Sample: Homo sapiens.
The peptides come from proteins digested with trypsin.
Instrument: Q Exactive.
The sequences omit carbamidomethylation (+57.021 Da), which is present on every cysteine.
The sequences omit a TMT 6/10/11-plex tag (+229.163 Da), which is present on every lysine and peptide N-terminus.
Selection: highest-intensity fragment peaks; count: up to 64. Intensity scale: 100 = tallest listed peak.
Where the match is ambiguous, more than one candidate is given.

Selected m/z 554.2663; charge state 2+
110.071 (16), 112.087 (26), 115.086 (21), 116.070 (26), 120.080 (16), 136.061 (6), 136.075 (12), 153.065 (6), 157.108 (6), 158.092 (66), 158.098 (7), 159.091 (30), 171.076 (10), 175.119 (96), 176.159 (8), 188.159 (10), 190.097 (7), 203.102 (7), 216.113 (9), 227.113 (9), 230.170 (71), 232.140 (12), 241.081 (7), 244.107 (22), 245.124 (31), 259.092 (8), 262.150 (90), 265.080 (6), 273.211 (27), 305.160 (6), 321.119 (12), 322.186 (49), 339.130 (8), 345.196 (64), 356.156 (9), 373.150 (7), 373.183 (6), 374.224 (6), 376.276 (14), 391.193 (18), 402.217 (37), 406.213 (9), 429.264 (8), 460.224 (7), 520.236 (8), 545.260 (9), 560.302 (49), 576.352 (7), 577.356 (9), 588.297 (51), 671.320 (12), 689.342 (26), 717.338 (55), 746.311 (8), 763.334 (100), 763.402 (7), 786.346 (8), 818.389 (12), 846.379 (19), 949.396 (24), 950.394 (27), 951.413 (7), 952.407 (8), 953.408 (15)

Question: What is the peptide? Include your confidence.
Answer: N(deam)GWEESR (almost certain)

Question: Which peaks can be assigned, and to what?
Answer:
mz,ion
763.334,y6
175.119,y1
262.150,y2
230.170,whole tag
158.092,y1-NH3
345.196,b1
717.338,b4
588.297,b3
560.302,a3
402.217,b2
245.124,y2-NH3
159.091,immonium W
112.087,immonium R-NH3
689.342,a4
244.107,internal GW
846.379,b5
391.193,y3
818.389,a5
545.260,parent-H2O++
216.113,internal GW-CO
746.311,y6-NH3
259.092,internal EE
520.236,y4
373.150,internal GWE
241.081,internal EE-H2O
373.183,y3-H2O
157.108,y1-H2O
374.224,a2

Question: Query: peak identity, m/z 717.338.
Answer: The signal at m/z 717.338 corresponds to b4, namely the first 4 residues (NGWE), charge 1+.